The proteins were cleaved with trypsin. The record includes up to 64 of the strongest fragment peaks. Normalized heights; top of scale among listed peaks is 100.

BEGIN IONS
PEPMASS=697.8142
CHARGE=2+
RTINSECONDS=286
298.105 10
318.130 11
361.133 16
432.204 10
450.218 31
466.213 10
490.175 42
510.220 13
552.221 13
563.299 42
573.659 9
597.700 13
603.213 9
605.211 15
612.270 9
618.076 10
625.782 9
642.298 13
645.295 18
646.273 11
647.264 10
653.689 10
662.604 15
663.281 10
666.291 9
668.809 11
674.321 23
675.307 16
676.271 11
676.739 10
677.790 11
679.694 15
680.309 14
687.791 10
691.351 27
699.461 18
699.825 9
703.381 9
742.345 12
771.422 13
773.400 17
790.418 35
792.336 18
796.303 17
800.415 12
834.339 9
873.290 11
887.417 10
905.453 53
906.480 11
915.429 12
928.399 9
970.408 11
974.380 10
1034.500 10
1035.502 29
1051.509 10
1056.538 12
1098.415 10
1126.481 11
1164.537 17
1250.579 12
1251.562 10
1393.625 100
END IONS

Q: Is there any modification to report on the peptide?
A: The answer is yes: carbamidomethylation on the N-terminus.

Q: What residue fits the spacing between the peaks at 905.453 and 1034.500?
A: The spacing of 129.047 matches glutamate (E), whose residue mass is 129.043.

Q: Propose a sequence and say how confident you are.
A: [+57.0215]-SSEEDVQLSESK, strong

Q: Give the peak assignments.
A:
361.133	b3
432.204	y4-H2O
450.218	y4
490.175	b4
563.299	y5
605.211	b5
625.782	y11^2+
674.321	y6-NH3
691.351	y6
773.400	y7-NH3
790.418	y7
905.453	y8
928.399	b8-NH3
1034.500	y9
1250.579	y11

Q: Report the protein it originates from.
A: Thioredoxin domain-containing protein 2 (Txndc2, Q6P902), residues 385 to 396.